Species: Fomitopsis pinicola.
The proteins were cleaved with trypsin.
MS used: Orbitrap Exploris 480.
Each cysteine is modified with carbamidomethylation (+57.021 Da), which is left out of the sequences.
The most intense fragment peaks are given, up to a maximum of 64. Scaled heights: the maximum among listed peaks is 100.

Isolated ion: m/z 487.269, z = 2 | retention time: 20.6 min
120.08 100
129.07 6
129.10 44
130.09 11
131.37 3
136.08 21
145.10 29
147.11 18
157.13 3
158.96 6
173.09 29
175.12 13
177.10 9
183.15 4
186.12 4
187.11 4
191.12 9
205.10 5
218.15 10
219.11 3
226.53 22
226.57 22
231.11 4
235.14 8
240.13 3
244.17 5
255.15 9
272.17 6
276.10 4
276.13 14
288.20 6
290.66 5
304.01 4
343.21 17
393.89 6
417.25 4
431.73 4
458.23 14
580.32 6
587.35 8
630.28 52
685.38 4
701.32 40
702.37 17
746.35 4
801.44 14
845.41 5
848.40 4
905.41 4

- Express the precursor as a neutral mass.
  Neutral mass: 972.523 Da; formula: (m/z − 1.00728) × 2.

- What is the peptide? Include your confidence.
  TAVDVAAGAAK
Probability correct: 99%
Other possibilities: nothing close

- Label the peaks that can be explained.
  y_1-18 at 129.10 | a_2 at 145.10 | b_2 at 173.09 | y_1 at 147.11 | y_8 at 702.37 | y_9 at 801.44 | y_1-17 at 130.09 | y_2 at 218.15 | y_7 at 587.35 | a_3 at 244.17 | y_5 at 417.25

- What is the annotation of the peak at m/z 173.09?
  It is b_2 at m/z 173.09: the first 2 residues (TA), charge 1+.

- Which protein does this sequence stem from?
  Uncharacterized protein (FOMPIDRAFT_1025452, S8DUL2, Fomitopsis schrenkii), residues 221 to 231.

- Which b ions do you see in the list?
  b2.